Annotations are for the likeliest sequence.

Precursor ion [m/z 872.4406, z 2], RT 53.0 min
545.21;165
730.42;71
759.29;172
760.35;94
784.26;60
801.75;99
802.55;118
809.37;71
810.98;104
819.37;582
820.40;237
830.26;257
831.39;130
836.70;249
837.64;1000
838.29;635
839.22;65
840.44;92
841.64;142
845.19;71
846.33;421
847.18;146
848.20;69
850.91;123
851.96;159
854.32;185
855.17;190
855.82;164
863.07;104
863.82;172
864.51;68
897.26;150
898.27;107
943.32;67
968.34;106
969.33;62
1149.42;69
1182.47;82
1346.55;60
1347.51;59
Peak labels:
  545.21 y(5)+
  759.29 y(7)+
  830.26 y(8)+
  943.32 y(9)+
  1346.55 y(12)+
  730.42 y(13)++
  784.26 b(6)-NH3+
  897.26 b(7)-NH3+
  968.34 b(8)-NH3+
  1182.47 b(10)-NH3+
  760.35 y(7)+ isotope
  831.39 y(8)+ isotope
  898.27 b(7)-NH3+ isotope
  969.33 b(8)-NH3+ isotope
  1347.51 y(12)+ isotope
Interpretation: (cam)-QVIDC(cam)QLADVNNLGK (prob. 35%)

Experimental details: Experimental condition: material: liver. The digestion used trypsin. Fragmented by CID. Fragments were measured at unit resolution, so match them within 0.5 m/z.